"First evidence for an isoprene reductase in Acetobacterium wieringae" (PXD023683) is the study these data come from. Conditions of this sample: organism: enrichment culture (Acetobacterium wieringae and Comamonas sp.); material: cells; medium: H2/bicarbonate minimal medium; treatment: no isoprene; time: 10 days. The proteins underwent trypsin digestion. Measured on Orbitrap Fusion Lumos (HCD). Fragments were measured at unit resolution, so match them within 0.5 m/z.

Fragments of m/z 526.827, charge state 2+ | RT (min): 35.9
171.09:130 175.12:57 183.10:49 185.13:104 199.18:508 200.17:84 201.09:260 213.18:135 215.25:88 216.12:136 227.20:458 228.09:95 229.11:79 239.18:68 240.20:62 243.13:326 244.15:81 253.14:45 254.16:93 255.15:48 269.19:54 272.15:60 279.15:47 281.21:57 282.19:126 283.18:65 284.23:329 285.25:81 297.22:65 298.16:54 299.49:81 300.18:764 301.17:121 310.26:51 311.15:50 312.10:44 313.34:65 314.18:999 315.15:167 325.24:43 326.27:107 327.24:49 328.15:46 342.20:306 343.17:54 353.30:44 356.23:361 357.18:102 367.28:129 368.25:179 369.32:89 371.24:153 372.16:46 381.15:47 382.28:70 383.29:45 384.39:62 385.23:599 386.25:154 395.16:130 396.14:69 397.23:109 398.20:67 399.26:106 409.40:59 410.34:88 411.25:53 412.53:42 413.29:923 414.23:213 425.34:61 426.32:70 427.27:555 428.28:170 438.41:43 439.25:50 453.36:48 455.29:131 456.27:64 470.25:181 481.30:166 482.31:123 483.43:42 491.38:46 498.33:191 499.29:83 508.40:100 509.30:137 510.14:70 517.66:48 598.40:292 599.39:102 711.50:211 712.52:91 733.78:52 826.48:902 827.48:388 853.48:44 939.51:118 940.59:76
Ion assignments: 175.12: y1 +R, 371.24: y3 +PV, 598.40: y5 +QV, 300.18: y5++, 711.50: y6 +I, 356.23: y6++, 826.48: y7 +D, 939.51: y8 +L, 227.20: b2 +LL, 342.20: b3 +D, 455.29: b4 +I, 353.30: y3-H2O, 453.36: y4-NH3, 199.18: a2, 314.18: a3, 470.25: y4 or y8++, 372.16: y3 M+1, 599.39: y5 M+1, 712.52: y6 M+1, 827.48: y7 M+1, 940.59: y8 M+1
Likeliest peptide: LLDIQVPVR (confident, 99%)
PTMs: none; Calculated mass: 1051.6390 Da; Bonds covered: 6 of 8; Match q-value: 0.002; Stretches of unproven order: Q5-V6, P7-V8